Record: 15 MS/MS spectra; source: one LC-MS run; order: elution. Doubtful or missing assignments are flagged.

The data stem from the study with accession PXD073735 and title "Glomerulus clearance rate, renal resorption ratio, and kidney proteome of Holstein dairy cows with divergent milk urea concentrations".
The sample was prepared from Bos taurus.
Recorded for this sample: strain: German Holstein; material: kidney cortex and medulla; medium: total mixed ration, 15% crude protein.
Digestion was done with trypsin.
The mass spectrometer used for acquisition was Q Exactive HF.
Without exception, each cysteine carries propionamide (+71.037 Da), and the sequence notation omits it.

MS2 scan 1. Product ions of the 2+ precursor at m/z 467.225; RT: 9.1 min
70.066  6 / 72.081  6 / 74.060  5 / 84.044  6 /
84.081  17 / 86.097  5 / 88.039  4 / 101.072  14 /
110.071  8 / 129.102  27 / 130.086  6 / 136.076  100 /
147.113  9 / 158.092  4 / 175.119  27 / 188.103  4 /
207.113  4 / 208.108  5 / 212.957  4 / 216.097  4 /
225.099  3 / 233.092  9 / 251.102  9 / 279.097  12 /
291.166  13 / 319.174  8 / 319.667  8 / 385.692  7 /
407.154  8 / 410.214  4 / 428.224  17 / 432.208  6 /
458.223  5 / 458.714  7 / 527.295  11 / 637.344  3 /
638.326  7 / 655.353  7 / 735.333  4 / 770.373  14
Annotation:
mz,ion
147.113,y1
291.166,y3
428.224,y4
527.295,y5
655.353,y6
770.373,y7
385.692,y7++
279.097,b2
407.154,b3
129.102,y1-H2O
130.086,y1-NH3
410.214,y4-H2O
637.344,y6-H2O
638.326,y6-NH3
319.174,y6-H2O++
319.667,y6-NH3++
251.102,a2
458.223,precursor-H2O++
458.714,precursor-NH3++
225.099,HS internal
72.081,V immonium
84.044,Q-NH3 immonium
84.081,K-NH3 immonium
88.039,D immonium
101.072,Q immonium
110.071,H immonium
136.076,Y immonium
Match: YDQVHSGK
Confidence in the match: very high
Close rivals: n/a
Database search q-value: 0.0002 | Protein match: Peroxisomal acyl-coenzyme A oxidase 1 (ACOX1, Q3SZP5) | Location: 439-446 | Termini: one end was not made by the enzyme

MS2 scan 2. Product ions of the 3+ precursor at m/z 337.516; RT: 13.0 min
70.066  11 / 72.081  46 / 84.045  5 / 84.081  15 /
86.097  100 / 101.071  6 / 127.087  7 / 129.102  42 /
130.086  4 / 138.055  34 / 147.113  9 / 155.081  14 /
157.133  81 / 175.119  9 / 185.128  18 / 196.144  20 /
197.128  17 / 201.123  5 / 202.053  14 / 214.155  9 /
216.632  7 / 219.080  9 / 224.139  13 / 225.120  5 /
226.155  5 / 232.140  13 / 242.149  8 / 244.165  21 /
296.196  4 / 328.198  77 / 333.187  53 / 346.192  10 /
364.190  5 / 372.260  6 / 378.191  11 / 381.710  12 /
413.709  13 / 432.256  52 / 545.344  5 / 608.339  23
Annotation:
mz,ion
147.113,y1
244.165,y2
372.260,y3
378.191,y6++
413.709,y7++
185.128,b2
129.102,y1-H2O
130.086,y1-NH3
226.155,y2-H2O
157.133,a2
70.066,P immonium
84.081,K-NH3 immonium
86.097,L/I immonium
Match: ALAM[+31.9898]GYKPK
Confidence in the match: moderate
Close rivals: n/a

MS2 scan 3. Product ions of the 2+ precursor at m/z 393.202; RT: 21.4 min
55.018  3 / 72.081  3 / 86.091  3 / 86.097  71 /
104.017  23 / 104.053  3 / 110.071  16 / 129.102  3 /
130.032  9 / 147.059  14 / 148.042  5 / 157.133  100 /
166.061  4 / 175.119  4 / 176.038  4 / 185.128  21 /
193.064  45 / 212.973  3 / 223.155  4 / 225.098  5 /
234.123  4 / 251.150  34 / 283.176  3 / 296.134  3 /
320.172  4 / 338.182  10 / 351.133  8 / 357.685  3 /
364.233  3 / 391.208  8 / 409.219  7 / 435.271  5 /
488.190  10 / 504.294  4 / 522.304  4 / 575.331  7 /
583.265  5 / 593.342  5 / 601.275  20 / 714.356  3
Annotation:
mz,ion
193.064,y1
351.133,y3
488.190,y4
601.275,y5
714.356,y6
357.685,y6++
185.128,b2
435.271,b4
522.304,b5
593.342,b6
583.265,y5-H2O
504.294,b5-H2O
575.331,b6-H2O
157.133,a2
223.155,LH-CO internal
225.098,HS internal
251.150,LH internal
296.134,HSA internal
320.172,LHS-H2O internal
338.182,LHS internal
364.233,LLH internal
409.219,LHSA internal
86.097,L/I immonium
110.071,H immonium
Match: ALLHSAC
Confidence in the match: very high
Close rivals: n/a
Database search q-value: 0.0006 | Protein match: Zeta-crystallin (CRYZ, O97764) | Location: 139-145 | Termini: one end was not made by the enzyme

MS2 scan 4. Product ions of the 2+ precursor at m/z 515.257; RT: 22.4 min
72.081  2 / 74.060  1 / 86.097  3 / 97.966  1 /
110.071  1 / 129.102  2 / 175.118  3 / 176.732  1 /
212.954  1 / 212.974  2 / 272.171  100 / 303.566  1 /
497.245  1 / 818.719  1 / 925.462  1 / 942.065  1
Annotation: no assignments
Match: not identified

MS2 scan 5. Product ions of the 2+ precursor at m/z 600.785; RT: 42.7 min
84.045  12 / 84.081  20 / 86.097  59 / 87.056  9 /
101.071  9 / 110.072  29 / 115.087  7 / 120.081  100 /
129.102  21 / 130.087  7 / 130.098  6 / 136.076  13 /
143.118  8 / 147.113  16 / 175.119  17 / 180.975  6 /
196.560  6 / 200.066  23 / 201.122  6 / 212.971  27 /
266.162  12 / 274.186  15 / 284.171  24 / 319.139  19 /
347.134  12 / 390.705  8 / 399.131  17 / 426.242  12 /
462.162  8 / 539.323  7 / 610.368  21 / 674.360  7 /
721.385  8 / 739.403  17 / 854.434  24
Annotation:
mz,ion
147.113,y1
284.171,y2
426.242,y4
539.323,y5
610.368,y6
739.403,y7
854.434,y8
200.066,b2
347.134,b3
462.162,b4
129.102,y1-H2O
130.087,y1-NH3
266.162,y2-H2O
319.139,a3
84.045,E-H2O immonium
84.081,K-NH3 immonium
86.097,L/I immonium
87.056,N immonium
110.072,H immonium
120.081,F immonium
Match: [+27.9949]-GNFDEALAAHK
Confidence in the match: high
Close rivals: n/a
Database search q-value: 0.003 | Protein match: Protein disulfide-isomerase (P4HB, P05307) | Location: 34-44

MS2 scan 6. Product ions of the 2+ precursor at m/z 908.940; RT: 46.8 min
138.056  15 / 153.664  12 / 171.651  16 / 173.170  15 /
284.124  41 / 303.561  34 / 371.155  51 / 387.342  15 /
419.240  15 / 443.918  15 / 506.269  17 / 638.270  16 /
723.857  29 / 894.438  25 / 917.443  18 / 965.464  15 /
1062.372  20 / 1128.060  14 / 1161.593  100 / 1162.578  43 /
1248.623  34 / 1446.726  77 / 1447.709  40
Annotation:
mz,ion
419.240,y3
506.269,y4
894.438,y8
965.464,y9
1161.593,y11
1248.623,y12
1446.726,y14
723.857,y14++
284.124,b3
371.155,b4
638.270,b7-H2O
Match: PADSPTSPVASETASPFR
Confidence in the match: high
Close rivals: n/a
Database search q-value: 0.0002 | Protein match: A-kinase anchoring protein 12 (AKAP12, A0A3Q1MSB2) | Location: 269-286

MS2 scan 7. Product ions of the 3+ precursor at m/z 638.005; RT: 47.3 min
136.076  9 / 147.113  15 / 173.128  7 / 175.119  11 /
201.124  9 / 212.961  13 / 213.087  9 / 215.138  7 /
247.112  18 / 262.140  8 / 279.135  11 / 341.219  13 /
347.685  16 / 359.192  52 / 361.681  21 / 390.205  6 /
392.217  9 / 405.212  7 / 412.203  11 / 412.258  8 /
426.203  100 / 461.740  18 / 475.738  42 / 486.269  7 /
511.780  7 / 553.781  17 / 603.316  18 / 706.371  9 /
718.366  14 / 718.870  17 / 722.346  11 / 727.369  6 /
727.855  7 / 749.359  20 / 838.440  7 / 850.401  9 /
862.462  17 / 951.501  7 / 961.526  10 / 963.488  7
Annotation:
mz,ion
147.113,y1
262.140,y2
359.192,y3
706.371,y6
862.462,y8
961.526,y9
722.346,b6
361.681,b6++
426.203,b7++
475.738,b8++
553.781,b10++
603.316,b11++
727.369,b13++
718.366,b13-H2O++
718.870,b13-NH3++
173.128,TV-CO internal
201.124,TV internal
213.087,PD internal
405.212,GVFT internal
Match: LREEGHEVVGVFTVPDK via the M+1 peak
Confidence in the match: very high
Close rivals: n/a
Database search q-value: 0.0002 | Protein match: 10-formyltetrahydrofolate dehydrogenase (ALDH1L1, E1BMG9) | Location: 19-35

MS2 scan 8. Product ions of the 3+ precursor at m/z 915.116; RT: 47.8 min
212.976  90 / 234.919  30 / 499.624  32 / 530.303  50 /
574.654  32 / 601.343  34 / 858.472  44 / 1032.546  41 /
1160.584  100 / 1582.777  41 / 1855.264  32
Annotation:
mz,ion
530.303,y5
601.343,y6
858.472,y9
1032.546,y10
1160.584,y12
1582.777,b17
Match: GHITAGSNQTMVVSGAAGACGSLAGQIGR via the M+1 peak
Confidence in the match: very low
Close rivals: GHITAGSN[+0.9840]QTMVVSGAAGACGSLAGQIGR (very low)
Either deamidation, or the instrument picked a heavier isotope.

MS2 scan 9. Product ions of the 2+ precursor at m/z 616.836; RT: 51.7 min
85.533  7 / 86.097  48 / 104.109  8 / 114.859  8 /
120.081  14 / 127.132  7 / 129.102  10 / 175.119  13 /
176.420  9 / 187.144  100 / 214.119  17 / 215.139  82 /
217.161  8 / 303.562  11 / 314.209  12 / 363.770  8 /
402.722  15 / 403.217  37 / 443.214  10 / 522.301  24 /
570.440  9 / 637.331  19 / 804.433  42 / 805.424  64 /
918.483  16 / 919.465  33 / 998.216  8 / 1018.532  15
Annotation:
mz,ion
175.119,y1
522.301,y4
637.331,y5
805.424,y7
403.217,y7++
919.465,y8
1018.532,y9
215.139,b2
314.209,b3
187.144,a2
214.119,VN internal
86.097,L/I immonium
120.081,F immonium
Match: TLVNPAN[+0.9840]VTFR
Confidence in the match: high
Close rivals: n/a
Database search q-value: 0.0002

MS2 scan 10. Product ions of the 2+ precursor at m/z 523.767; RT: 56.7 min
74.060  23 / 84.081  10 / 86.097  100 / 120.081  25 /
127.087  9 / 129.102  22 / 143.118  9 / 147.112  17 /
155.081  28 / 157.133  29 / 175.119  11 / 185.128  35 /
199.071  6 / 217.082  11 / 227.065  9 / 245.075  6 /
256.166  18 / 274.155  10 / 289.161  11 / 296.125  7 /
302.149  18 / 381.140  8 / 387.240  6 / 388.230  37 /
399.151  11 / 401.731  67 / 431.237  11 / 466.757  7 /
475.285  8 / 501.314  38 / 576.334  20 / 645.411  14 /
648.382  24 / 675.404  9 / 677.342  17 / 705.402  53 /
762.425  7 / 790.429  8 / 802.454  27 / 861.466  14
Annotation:
mz,ion
175.119,y1
289.161,y2
388.230,y3
501.314,y4
648.382,y5
705.402,y6
802.454,y7
401.731,y7++
245.075,b2
399.151,b4
227.065,b2-H2O
381.140,b4-H2O
217.082,a2
127.087,PG-CO internal
155.081,PG internal
302.149,PGF internal
74.060,T immonium
86.097,L/I immonium
120.081,F immonium
Match: [+27.9949]-DTPGFIVNR
Confidence in the match: high
Close rivals: n/a
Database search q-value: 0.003

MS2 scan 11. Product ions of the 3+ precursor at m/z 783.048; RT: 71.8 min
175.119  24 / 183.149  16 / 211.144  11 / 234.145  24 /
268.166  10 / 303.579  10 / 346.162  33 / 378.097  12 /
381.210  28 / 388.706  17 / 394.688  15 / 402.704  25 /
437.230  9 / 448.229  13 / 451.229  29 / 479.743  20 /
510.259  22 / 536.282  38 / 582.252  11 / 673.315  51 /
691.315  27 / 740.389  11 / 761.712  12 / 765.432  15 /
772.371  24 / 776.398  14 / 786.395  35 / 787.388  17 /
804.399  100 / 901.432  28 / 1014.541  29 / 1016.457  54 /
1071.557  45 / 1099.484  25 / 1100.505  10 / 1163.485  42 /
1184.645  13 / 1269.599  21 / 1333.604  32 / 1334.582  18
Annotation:
mz,ion
234.145,y2
381.210,y3
510.259,y4
673.315,y5
786.395,y6
901.432,y7
1016.457,y8
1163.485,y9
582.252,y9++
1333.604,y11
772.371,y13++
448.229,b5
691.315,b7
346.162,b7++
804.399,b8
402.704,b8++
451.229,b9++
1014.541,b10
1071.557,b11
536.282,b11++
1184.645,b12
1269.599,y11-CH4SO
787.388,b8-NH3
761.712,precursor-CH4SO+++
183.149,LP-CO internal
211.144,LP internal
268.166,PLG internal
378.097,M[+15.9949]DD internal
Match: PGGVHQDLPLGLM[+15.9949]DDIYEFSK
Confidence in the match: very high
Close rivals: n/a
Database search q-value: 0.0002 | Protein match: NADH dehydrogenase [ubiquinone] iron-sulfur protein 2, mitochondrial (NDUFS2, P17694) | Location: 229-249

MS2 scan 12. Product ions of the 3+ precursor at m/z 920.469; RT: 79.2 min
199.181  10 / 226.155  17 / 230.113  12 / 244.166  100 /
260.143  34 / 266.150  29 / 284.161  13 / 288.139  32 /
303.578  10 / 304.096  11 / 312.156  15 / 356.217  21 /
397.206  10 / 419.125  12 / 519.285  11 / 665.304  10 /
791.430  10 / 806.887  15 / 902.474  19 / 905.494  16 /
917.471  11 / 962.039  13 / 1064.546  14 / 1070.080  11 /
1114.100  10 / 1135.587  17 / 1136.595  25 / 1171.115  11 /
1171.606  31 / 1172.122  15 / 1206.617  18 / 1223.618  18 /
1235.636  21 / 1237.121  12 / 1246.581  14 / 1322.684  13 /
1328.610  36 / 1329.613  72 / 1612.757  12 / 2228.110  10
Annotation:
mz,ion
244.166,y2
791.430,y14++
905.494,y16++
962.039,y17++
1070.080,y19++
1171.115,y21++
1235.636,y22++
288.139,b2
226.155,y2-H2O
260.143,a2
356.217,ELL internal
419.125,CED internal
1171.606,y21++ isotope
Match: ICEDSSELLDSDALNRPLNIMIPK via the M+2 peak
Confidence in the match: high
Close rivals: n/a
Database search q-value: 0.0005 | Protein match: Transportin 2 (TNPO2, A0A3Q1MEC9) | Location: 238-261

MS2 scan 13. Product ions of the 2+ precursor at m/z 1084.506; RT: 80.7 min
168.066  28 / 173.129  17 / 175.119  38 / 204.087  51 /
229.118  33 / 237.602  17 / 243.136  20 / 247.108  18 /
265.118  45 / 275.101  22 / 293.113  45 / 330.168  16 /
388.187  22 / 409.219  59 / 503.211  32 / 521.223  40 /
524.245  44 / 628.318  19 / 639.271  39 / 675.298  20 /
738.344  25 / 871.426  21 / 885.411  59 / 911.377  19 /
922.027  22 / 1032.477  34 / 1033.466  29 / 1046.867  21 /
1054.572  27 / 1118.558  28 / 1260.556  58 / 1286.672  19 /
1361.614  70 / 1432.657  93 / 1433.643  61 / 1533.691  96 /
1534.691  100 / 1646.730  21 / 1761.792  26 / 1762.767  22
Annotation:
mz,ion
175.119,y1
409.219,y3
524.245,y4
639.271,y5
738.344,y6
885.411,y7
1032.477,y8
1260.556,y10
1361.614,y11
1432.657,y12
1533.691,y13
1761.792,y15
293.113,b2
521.223,b4
275.101,b2-H2O
388.187,b3-H2O
503.211,b4-H2O
265.118,a2
229.118,LD internal
330.168,DLT internal
1534.691,y13 isotope
Match: EYLDLTATNNFFVDDYAR via the M+1 peak
Confidence in the match: very high
Close rivals: n/a
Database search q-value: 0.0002 | Protein match: UDP-glucose ceramide glucosyltransferase-like 1 (UGGT1, A0AAA9TE87) | Location: 705-722

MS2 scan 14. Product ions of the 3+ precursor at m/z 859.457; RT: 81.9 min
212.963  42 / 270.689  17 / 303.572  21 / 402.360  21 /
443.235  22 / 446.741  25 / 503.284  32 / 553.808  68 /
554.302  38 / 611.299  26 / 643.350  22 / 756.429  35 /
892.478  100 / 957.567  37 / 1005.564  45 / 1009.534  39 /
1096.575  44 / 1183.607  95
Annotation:
mz,ion
443.235,y4
643.350,y6
756.429,y7
1009.534,y10
1096.575,y11
1183.607,y12
611.299,b6
892.478,b9
1005.564,b10
Match: IPADVDPLAITSSLSSD[-18.0106]GVLTVNGPR
Confidence in the match: very low
Close rivals: n/a

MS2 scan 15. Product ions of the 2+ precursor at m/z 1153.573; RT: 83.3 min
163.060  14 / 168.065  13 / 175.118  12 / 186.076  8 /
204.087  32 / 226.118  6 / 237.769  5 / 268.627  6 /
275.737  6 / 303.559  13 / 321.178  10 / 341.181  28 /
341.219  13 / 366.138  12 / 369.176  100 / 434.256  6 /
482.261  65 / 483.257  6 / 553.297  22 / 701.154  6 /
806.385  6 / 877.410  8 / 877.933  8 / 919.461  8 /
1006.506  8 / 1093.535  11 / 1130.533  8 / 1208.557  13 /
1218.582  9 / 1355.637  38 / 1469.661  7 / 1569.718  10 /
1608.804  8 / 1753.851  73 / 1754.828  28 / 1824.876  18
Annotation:
mz,ion
321.178,y3
434.256,y4
919.461,y8
1006.506,y9
1093.535,y10
1208.557,y11
1355.637,y12
1753.851,y16
1824.876,y17
369.176,b4
482.261,b5
553.297,b6
341.181,a4
Match: TN[-17.0265]GIIAPSTIFDSSELQDLSSK
Confidence in the match: very low
Close rivals: n/a